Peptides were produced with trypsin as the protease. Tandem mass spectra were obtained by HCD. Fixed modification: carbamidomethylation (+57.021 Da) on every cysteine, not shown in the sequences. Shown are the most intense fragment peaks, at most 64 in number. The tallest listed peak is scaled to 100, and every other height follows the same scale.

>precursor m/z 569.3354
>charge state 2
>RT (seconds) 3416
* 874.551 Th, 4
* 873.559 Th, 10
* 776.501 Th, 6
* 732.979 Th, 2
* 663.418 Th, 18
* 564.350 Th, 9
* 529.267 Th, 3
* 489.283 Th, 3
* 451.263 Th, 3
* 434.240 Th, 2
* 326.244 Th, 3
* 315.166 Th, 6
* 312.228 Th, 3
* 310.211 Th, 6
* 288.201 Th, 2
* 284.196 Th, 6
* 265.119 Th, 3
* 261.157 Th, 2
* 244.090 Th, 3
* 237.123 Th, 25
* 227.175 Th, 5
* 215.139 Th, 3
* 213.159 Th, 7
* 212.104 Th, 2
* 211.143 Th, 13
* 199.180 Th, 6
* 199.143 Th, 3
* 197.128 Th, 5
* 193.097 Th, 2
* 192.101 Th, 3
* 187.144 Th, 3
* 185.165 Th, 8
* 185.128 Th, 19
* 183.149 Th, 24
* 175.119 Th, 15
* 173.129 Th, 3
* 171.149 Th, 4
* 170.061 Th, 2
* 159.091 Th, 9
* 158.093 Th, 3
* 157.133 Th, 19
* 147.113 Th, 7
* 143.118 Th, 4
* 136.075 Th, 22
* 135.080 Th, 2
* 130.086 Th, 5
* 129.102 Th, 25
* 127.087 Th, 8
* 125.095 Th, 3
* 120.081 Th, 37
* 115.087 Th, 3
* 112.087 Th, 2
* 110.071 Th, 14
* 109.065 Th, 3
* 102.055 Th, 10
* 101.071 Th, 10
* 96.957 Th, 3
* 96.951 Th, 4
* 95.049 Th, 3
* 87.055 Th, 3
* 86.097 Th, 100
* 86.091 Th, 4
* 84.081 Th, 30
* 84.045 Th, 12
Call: TYPIVLYLR (confidence 99%)
Modifications: none
Formula: C56H88N12O13
Calculated mass: 1136.6594 Da
Precursor error: -2.8 ppm
Explained intensity: 39%
Cleavages seen: 7 of 8
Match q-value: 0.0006
Measured neutral mass: 1136.656 Da
Identified fragments:
ion	m/z
imm(L/I)	86.097
imm(R-NH3)	112.087
imm(Y)	136.075
y1-NH3	158.093
y1	175.119
a2	237.123
b2	265.119
y2	288.201
internal-PIV	310.211
internal-IVL	326.244
y3-NH3	434.240
y3	451.263
y4	564.350
y5	663.418
y6	776.501
y7	873.559